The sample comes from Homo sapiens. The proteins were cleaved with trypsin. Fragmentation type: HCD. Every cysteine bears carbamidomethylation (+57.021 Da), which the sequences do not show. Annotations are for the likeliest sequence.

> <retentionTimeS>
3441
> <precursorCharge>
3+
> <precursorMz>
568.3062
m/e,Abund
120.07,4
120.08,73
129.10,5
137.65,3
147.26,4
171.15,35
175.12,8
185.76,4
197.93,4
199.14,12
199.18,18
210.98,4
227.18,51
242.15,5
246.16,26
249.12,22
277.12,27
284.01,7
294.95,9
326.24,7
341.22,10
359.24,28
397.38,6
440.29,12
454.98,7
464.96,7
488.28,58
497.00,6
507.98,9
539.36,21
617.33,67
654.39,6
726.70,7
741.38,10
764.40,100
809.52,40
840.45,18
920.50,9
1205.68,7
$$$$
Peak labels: 120.08 = immonium F; 171.15 = a2; 175.12 = y1; 199.14 = b2; 242.15 = internal GAL; 246.16 = y2; 249.12 = internal FE-CO; 277.12 = internal FE; 341.22 = internal VGAL; 359.24 = y3; 440.29 = b5; 488.28 = y4; 539.36 = b6; 617.33 = y5; 654.39 = b7; 764.40 = y6; 840.45 = b9; 920.50 = y8
Match: VVGALVDQ[+0.9840]GVFEELAR
Posterior probability: 99%
PTMs: deamidation on Q8 | Mass error: +1.8 ppm | Share of listed intensity explained: 71% | Cleavages seen: 12 of 15 | Species: Homo sapiens | Measured neutral mass: 1701.897 Da | Order taken from the database: G3-L5